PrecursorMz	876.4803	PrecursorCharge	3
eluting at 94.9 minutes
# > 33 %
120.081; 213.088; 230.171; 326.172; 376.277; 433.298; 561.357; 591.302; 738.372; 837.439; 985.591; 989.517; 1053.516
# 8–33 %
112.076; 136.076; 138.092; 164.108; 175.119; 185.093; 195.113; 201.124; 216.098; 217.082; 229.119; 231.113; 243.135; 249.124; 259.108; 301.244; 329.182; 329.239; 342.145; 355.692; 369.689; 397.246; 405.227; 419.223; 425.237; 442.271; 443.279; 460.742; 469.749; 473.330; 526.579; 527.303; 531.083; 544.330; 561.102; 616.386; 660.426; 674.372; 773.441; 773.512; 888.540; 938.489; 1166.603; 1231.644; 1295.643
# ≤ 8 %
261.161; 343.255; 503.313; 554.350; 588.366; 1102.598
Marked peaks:
y1: 376.277
y2: 433.298
y3: 561.357
y4: 660.426
y5: 773.512
y6: 888.540
y7: 985.591
b1: 329.239
b3: 591.302
b4: 738.372
b5: 837.439
b6: 938.489
b7: 1053.516
b8: 1166.603
b9: 1295.643
y3-NH3: 544.330
b3-CH4SO: 527.303
b4-CH4SO: 674.372
b5-CH4SO: 773.441
b7-CH4SO: 989.517
b8-CH4SO: 1102.598
b9-CH4SO: 1231.644
a1: 301.244
int PD-CO: 185.093
int VT: 201.124
int PD: 213.088
int TD: 217.082
int DL: 229.119
int FT-H2O: 231.113
int LE: 243.135
int FT: 249.124
int PDL: 326.172
immonium F: 120.081
cleaved tag: 230.171
Top hit: (+229.16)-VM(+15.99)DFVTDLEFTVPDLVQGK(+229.16) (secure)
Modifications: a TMT 6/10/11-plex tag on the N-terminus, oxidation on M2 and a TMT 6/10/11-plex tag on K19; Chemical formula: C114[13C]8H193N23[15N]2O36S; Calculated monoisotopic mass: 2626.3970 Da; Share of listed intensity explained: 78%; Bonds covered: 15 of 18; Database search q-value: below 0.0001; Protein match: Titin (Ttn, A2ASS6); Residues: 15326-15344; Organism: Mus musculus

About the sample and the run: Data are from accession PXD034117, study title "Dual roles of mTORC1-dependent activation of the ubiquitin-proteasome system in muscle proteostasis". The specimen is from Mus musculus. Sample details: material: skeletal muscle. The protease here was trypsin. Instrument: Q Exactive HF.